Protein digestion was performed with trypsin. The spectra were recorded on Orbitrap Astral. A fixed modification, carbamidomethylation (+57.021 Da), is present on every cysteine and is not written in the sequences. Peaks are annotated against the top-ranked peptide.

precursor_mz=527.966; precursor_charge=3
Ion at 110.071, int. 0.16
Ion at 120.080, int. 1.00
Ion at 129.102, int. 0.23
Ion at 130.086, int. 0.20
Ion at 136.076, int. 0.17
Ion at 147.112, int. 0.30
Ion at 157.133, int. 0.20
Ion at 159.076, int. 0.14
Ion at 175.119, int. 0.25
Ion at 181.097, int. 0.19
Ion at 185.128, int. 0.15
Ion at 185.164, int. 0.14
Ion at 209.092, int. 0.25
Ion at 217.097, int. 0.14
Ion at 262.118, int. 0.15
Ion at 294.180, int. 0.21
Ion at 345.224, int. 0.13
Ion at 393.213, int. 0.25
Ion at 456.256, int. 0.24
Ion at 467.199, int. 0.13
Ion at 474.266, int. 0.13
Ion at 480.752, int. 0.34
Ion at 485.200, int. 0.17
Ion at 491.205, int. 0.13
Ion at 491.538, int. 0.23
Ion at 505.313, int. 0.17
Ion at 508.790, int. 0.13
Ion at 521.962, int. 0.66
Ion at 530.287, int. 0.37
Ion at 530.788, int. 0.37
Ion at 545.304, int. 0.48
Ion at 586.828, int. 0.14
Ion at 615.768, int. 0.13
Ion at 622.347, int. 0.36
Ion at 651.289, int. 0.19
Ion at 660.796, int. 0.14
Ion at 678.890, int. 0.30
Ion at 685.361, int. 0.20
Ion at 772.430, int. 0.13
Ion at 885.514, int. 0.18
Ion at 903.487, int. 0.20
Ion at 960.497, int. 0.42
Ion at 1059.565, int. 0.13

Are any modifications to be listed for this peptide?
The answer is no.

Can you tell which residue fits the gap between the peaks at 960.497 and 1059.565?
For a gap of 99.068, the match is valine (V), with residue mass 99.068.

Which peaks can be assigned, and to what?
precursor-H2O³⁺ 521.962 | y9 960.497 | y10²⁺+i 530.788 | y10²⁺ 530.287 | y12²⁺ 622.347 | y9²⁺ 480.752 | y13²⁺ 678.890 | y1 147.112 | b2-NH3 209.092 | b4-NH3 393.213 | y1-H2O 129.102 | y1-NH3 130.086 | b5-H2O 505.313 | y11²⁺ 586.828 | y10 1059.565

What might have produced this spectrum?
QPIAIVGEDKVEGVK, secure, 99%